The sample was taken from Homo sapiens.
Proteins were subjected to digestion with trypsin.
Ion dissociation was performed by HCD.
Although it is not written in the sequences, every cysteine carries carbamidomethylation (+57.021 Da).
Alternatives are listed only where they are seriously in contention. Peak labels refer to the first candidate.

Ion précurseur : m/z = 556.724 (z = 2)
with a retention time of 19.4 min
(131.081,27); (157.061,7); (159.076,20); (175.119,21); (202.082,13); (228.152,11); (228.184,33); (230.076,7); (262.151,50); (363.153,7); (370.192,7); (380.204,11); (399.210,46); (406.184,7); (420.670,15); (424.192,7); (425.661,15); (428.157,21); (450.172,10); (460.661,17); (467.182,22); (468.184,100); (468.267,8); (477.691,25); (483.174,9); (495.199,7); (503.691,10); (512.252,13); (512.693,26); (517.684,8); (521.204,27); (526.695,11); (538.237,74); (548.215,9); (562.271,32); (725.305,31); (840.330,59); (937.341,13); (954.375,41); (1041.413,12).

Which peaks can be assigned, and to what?
175.119 = y1 +R, 262.151 = y2 +S, 399.210 = y3 +H, 562.271 = y4 +Y, 725.305 = y5 +M[Dioxidation], 363.153 = y5^2, 840.330 = y6 +D, 420.670 = y6^2, 954.375 = y7 +N, 477.691 = y7^2, 1041.413 = y8 +S, 521.204 = y8^2, 159.076 = b2 +AS, 937.341 = y7-NH3, 512.693 = y8-NH3^2, 460.661 = b8-H2O^2, 131.081 = a2, 548.215 = parent-NH3^2, 202.082 = int. SN, 230.076 = int. ND

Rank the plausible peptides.
* ASNDM[Dioxidation]YHSR [0.90]

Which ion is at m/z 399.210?
That peak, m/z 399.210, is y3: the last 3 residues (HSR), charge 1+.

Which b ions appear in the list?
b2.

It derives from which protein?
Cystatin-C (CST3, P01034), residues 63 to 71.

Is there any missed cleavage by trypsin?
There are none.